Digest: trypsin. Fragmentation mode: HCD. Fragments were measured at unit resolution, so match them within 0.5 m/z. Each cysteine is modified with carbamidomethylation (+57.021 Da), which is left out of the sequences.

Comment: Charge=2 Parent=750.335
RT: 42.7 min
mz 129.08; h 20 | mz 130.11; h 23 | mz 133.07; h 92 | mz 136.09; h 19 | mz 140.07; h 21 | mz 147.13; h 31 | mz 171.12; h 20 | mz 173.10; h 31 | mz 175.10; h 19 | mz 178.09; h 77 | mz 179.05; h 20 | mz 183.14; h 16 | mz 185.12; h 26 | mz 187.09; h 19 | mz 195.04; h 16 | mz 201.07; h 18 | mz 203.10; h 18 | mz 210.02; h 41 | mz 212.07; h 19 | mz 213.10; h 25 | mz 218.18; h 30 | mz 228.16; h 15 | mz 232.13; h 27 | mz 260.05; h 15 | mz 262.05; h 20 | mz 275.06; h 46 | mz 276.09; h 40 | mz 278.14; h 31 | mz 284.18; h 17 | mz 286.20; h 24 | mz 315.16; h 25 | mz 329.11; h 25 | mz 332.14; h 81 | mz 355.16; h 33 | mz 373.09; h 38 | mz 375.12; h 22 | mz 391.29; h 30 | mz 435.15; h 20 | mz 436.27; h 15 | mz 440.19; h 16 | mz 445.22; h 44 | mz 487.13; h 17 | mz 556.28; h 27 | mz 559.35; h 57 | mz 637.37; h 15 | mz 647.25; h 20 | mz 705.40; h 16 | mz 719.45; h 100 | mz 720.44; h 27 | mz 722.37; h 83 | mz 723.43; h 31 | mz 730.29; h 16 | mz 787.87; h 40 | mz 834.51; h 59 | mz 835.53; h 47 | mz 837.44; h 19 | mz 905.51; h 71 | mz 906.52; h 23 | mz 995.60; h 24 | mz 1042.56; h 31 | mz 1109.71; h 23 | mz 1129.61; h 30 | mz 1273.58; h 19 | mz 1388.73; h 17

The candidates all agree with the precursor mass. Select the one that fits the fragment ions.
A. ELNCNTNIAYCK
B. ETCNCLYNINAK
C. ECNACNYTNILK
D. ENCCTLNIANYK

The answer is ETCNCLYNINAK, option B. The number of matched b and y ions is 2 for A, 10 for B, 4 for C and 3 for D.

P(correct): 99%
Assignments:
147.13,y1
218.18,y2
332.14,y3
445.22,y4
559.35,y5
722.37,y6
835.53,y7
995.60,y8
391.29,b3
129.08,y1-H2O
130.11,y1-NH3
201.07,y2-NH3
315.16,y3-NH3
705.40,y6-NH3
213.10,b2-H2O
373.09,b3-H2O
487.13,b4-H2O
647.25,b5-H2O
203.10,a2
136.09,imm Y
723.43,y6 isotope